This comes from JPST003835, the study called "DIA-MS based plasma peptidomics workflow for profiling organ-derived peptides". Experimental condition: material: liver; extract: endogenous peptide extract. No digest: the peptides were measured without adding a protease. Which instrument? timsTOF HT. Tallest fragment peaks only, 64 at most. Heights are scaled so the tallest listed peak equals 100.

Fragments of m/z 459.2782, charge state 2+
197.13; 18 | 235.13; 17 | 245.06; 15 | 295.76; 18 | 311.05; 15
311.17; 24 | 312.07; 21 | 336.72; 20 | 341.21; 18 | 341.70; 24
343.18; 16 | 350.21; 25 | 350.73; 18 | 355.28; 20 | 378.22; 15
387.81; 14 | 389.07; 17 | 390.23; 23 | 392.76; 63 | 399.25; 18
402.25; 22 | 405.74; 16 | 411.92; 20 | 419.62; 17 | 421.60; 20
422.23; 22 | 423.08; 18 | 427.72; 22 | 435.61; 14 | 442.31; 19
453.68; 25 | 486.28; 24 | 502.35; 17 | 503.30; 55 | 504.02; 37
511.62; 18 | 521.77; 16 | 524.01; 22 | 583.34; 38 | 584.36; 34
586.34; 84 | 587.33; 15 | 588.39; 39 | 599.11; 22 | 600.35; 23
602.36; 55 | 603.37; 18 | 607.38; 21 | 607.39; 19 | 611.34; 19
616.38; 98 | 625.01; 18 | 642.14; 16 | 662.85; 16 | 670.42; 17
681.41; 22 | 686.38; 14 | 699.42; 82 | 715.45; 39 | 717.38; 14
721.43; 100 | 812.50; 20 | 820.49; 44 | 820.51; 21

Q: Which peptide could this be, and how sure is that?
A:
1. PVNFKLLS (99%)

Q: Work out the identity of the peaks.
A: 721.43 [y6+], 586.34 [b5+], 699.42 [b6+], 503.30 [internal-NFKL], 820.49 [y7+], 350.21 [b6++], 311.17 [b3+], 341.70 [b6-NH3++], 681.41 [b6-H2O+], 607.38 [y5+], 812.50 [b7+], 442.31 [y4-H2O+], 197.13 [b2+], 341.21 [b6-H2O++]

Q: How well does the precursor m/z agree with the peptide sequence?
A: The theoretical value, m/z 459.2764, yields a relative error of +4.0 ppm.